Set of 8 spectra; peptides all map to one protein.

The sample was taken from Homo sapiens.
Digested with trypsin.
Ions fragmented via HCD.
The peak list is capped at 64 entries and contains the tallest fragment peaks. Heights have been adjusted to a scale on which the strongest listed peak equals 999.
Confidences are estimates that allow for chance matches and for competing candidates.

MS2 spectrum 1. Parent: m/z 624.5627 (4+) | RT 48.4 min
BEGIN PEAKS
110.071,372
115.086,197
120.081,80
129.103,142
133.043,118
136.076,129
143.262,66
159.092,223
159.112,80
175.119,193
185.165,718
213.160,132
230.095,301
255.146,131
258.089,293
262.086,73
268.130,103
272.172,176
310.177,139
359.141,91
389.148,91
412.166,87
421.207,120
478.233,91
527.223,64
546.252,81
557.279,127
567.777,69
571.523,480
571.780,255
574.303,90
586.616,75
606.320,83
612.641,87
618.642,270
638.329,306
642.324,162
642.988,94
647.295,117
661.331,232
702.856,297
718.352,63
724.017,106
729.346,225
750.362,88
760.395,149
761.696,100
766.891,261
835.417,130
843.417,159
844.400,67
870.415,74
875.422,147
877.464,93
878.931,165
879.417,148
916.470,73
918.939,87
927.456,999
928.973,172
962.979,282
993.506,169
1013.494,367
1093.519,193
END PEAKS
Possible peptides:
* LVPC[+57.0215]TAPSHQEYRLPVTC[+57.0215]NPR, secure
Fragment annotation: 927.456 y15++, 185.165 a2, 571.523 y19++++, 110.071 imm. H, 1013.494 y17++, 638.329 y10++, 230.095 internal PC[+57.0215]-CO, 702.856 y11++, 258.089 internal PC[+57.0215], 962.979 y16++, 618.642 y15+++, 766.891 y12++, 729.346 y18+++, 175.119 y1, 1093.519 y18++, 272.172 y2, 878.931 y14++, 642.324 b6, 843.417 y7, 213.160 b2, 255.146 y2-NH3, 835.417 y13++, 136.076 imm. Y, 557.279 y13+++, 133.043 imm. C(cam), 647.295 y5, 761.696 y19+++, 359.141 internal PC[+57.0215]T, 918.939 y15-NH3++, 546.252 y4, 870.415 y14-NH3++, 916.470 b16-NH3++, 262.086 internal C[+57.0215]T

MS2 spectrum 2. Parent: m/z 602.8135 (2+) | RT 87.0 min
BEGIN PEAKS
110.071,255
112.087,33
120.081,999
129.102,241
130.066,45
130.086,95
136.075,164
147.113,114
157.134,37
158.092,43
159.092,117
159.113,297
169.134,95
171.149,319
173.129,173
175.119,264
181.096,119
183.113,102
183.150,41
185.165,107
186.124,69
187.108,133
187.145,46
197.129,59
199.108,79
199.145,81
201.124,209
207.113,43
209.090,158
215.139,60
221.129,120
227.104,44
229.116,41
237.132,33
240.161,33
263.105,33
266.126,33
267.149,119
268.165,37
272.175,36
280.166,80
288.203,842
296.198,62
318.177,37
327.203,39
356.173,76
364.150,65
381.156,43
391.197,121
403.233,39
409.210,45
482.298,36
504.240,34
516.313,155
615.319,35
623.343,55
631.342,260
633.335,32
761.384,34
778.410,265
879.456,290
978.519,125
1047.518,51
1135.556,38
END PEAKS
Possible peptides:
* EPVTFDLDIR, secure
Fragment annotation: 120.081 imm. F, 288.203 y2, 879.456 y7, 778.410 y6, 175.119 y1, 631.342 y5, 201.124 internal VT, 173.129 internal VT-CO, 209.090 b2-H2O, 516.313 y4, 978.519 y8, 183.113 internal VT-H2O, 169.134 internal PV-CO, 199.108 a2, 364.150 internal TFD, 197.129 internal PV, 409.210 b4-H2O, 227.104 b2, 158.092 y1-NH3, 403.233 y3, 761.384 y6-NH3, 263.105 internal FD, 112.087 imm. R-NH3

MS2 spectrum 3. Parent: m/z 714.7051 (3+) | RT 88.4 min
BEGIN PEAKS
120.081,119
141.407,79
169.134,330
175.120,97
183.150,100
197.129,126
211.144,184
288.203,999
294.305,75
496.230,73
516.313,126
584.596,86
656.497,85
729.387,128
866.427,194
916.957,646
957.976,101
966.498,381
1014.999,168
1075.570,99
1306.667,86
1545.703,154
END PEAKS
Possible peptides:
* LPVTC[+57.0215]NPREPVTFDLDIR, secure
Fragment annotation: 288.203 y2, 916.957 y15++, 966.498 y16++, 169.134 internal PV-CO, 866.427 y14++, 211.144 b2, 1014.999 y17++, 729.387 y12++, 516.313 y4, 197.129 internal PV, 120.081 imm. F, 957.976 y16-NH3++, 183.150 a2, 1075.570 y9, 175.120 y1

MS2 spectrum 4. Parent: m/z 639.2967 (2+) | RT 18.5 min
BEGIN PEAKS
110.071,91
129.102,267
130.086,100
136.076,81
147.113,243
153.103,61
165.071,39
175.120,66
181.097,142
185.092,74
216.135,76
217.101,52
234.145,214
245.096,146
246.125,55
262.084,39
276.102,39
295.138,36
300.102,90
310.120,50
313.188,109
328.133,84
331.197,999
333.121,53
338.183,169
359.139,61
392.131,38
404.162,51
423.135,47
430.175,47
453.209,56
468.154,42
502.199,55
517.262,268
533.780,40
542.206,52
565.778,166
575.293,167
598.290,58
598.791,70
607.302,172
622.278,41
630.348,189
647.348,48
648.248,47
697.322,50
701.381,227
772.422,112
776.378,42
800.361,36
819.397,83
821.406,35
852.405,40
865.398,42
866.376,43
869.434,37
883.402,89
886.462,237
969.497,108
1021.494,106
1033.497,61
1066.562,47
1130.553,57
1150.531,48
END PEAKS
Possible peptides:
* M[+15.9949]PM[+15.9949]NAALGEPSK, secure
Fragment annotation: 331.197 y3, 517.262 y5, 129.102 y1-H2O, 147.113 y1, 886.462 y9, 701.381 y7, 234.145 y2, 630.348 y6, 607.302 parent-CH4SO++, 565.778 y11++, 245.096 b2, 181.097 b2-CH4SO, 772.422 y8, 313.188 y3-H2O, 969.497 y10-CH4SO, 130.086 y1-NH3, 883.402 b9-CH4SO, 328.133 b3-CH4SO, 216.135 y2-H2O, 185.092 internal PS, 1033.497 y10, 359.139 internal PM[+15.9949]N, 1130.553 y11, 333.121 internal M[+15.9949]NA, 217.101 a2, 404.162 internal M[+15.9949]NAA, 430.175 internal PM[+15.9949]NA, 648.248 b6, 533.780 y11-CH4SO++, 262.084 internal M[+15.9949]N, 392.131 b3, 869.434 y9-NH3

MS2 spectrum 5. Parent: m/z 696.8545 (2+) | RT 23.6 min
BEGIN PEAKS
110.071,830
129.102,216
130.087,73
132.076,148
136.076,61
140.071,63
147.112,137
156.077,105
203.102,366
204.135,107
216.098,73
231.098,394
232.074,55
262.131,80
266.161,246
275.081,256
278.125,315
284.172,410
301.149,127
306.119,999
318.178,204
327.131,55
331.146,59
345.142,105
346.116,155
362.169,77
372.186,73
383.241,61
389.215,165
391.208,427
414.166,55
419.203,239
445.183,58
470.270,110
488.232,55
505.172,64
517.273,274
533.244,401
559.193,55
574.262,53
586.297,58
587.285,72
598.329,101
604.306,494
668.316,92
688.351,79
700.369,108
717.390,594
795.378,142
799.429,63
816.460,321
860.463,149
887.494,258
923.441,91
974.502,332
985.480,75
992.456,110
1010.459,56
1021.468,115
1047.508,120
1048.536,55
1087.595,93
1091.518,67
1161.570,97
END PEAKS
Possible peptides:
* [-17.0265]-QGHINYVQSVHK, secure
Fragment annotation: 306.119 b3, 110.071 imm. H, 604.306 y10-NH3++, 391.208 a4, 284.172 y2, 533.244 b5, 974.502 y8, 278.125 a3, 266.161 y2-H2O, 419.203 b4, 129.102 y1-H2O, 860.463 y7, 795.378 b7, 147.112 y1, 992.456 b9-H2O, 470.270 y4, 598.329 y5, 1087.595 y9, 923.441 b8, 688.351 parent-NH3++, 216.098 internal QS, 130.087 y1-NH3, 1091.518 b10-H2O, 383.241 y3, 136.076 imm. Y, 1010.459 b9

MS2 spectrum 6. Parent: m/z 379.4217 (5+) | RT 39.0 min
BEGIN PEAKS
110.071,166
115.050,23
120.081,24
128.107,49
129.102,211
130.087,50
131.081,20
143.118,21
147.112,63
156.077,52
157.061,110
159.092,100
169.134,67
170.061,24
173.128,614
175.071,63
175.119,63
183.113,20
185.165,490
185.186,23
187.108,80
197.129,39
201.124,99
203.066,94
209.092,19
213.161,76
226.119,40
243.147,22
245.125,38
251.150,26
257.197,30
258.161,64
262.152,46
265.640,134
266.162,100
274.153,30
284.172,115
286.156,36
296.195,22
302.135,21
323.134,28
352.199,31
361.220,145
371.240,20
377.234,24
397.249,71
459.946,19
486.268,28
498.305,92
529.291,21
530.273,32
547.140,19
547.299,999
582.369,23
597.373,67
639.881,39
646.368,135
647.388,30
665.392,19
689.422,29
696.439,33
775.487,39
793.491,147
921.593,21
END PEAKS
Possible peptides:
* ISISDVDNKKPVVTIHK, secure
Fragment annotation: 173.128 a2, 129.102 y1-H2O, 110.071 imm. H, 793.491 y7, 284.172 y2, 266.162 y2-H2O, 201.124 b2, 498.305 y4, 597.373 y5, 147.112 y1, 130.087 y1-NH3, 639.881 y11++, 775.487 y7-H2O, 696.439 y6, 352.199 internal TIH, 647.388 internal PVVTIH, 689.422 y12++, 486.268 internal DNKK, 582.369 y10++, 296.195 b3-H2O, 302.135 internal SDV, 921.593 y8, 183.113 b2-H2O, 371.240 internal NKK, 459.946 y12+++

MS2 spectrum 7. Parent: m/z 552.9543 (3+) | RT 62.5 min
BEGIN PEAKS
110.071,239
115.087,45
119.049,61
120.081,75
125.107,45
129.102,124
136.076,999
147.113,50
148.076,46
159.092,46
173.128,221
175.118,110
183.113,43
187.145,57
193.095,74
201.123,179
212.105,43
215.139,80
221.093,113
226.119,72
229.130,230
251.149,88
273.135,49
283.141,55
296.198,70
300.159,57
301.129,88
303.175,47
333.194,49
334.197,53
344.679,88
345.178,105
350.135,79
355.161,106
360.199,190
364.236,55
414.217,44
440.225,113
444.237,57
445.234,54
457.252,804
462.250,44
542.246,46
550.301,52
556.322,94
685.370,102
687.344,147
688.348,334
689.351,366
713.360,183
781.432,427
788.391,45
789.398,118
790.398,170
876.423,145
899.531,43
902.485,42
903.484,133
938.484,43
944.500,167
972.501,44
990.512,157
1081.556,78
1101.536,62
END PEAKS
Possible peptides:
* YGELLHYPQVPGGAR, secure
Fragment annotation: 136.076 imm. Y, 457.252 y5, 781.432 y8, 110.071 imm. H, 229.130 y5++, 360.199 y4, 713.360 b6, 944.500 y9, 876.423 b7, 221.093 b2, 440.225 y5-NH3, 175.118 y1, 685.370 a6, 556.322 y6, 251.149 internal LH, 301.129 internal HY, 350.135 b3, 1081.556 y10, 193.095 a2, 226.119 internal PQ, 1101.536 b9, 283.141 internal PGGA, 364.236 internal LLH, 273.135 internal HY-CO, 303.175 y3, 212.105 internal PGG

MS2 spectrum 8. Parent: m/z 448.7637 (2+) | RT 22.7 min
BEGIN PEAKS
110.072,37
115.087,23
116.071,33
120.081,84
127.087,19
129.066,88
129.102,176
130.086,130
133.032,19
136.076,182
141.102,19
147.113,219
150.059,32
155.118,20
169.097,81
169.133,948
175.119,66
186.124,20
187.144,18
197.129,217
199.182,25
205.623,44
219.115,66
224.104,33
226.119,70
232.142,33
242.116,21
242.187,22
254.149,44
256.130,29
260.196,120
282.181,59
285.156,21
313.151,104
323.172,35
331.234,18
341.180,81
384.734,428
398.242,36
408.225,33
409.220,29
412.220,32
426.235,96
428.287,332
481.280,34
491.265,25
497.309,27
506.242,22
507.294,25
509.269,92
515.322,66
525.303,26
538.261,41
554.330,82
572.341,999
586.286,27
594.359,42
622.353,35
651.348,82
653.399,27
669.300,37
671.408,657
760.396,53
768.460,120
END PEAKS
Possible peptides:
* GAPVGSPALK, secure
Fragment annotation: 572.341 y6, 169.133 internal PV-CO, 671.408 y7, 384.734 y8++, 428.287 y4, 147.113 y1, 197.129 internal PV, 129.102 y1-H2O, 130.086 y1-NH3, 260.196 y2, 768.460 y8, 313.151 internal GSPA, 509.269 internal PVGSPA, 129.066 b2, 554.330 y6-H2O, 169.097 internal AP, 341.180 internal PVGS, 226.119 b3, 515.322 y5, 282.181 internal PAL, 254.149 internal PVG, 224.104 internal GSP-H2O, 256.130 internal SPA, 653.399 y7-H2O, 497.309 y5-H2O, 242.187 y2-H2O, 242.116 internal GSP, 141.102 internal AP-CO, 331.234 y3

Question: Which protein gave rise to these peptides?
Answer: FRAS1-related extracellular matrix protein 2 (FREM2, Q5SZK8).